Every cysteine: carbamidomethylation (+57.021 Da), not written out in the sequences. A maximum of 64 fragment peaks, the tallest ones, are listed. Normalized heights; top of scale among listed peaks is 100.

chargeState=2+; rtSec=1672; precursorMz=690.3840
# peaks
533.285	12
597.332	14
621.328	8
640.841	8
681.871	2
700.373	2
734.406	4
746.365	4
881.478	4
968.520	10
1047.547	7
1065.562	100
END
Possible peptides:
  VSKPSFLSSVSNK, 0.99
PTMs: none | Molecular formula: C61H102N16O20 | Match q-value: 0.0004 | Stretches of unproven order: S8-K13
Annotation: y10^2+ = 533.29, y11^2+ = 597.33, y6 = 621.33, y12^2+ = 640.84, prec-NH3^2+ = 681.87, y7 = 734.41, y8 = 881.48, y9 = 968.52, y10-H2O = 1047.55, y10 = 1065.56

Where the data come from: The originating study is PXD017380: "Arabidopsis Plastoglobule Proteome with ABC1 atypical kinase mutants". Sample source (organism): Arabidopsis thaliana. Recorded for this sample: strain: Col-0; time: 2.5 weeks growth; medium: soil, 16 hour photoperiod. The digestion used trypsin. Measurements were performed with Q Exactive as the instrument.